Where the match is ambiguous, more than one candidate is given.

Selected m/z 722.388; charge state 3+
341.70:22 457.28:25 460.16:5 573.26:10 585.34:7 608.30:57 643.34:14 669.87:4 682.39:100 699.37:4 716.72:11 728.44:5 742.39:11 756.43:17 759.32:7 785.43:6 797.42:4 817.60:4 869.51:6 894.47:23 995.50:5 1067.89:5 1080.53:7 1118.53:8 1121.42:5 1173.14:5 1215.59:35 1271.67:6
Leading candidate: ATEELKLKQETPDPPEALR
Confidence in the match: high
Modified residues: none; Calculated monoisotopic mass: 2164.1376 Da; Share of listed intensity explained: 53%; Cleavages seen: 7 of 18; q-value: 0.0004; Residues whose order the peaks leave open: A1-L7, Q9-E10, P15-R19
Peaks accounted for:
585.34 y5
682.39 y6
341.70 y6^2
797.42 y7
894.47 y8
995.50 y9
785.43 b7
457.28 b8^2
1271.67 b11
742.39 b13^2
716.72 precursor-NH3^3

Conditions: In terms of species, the sample is from Arabidopsis thaliana. Recorded for this sample: material: rosette leaf, StrepTactin affinity eluate. The digestion used trypsin. MS instrument: Q Exactive.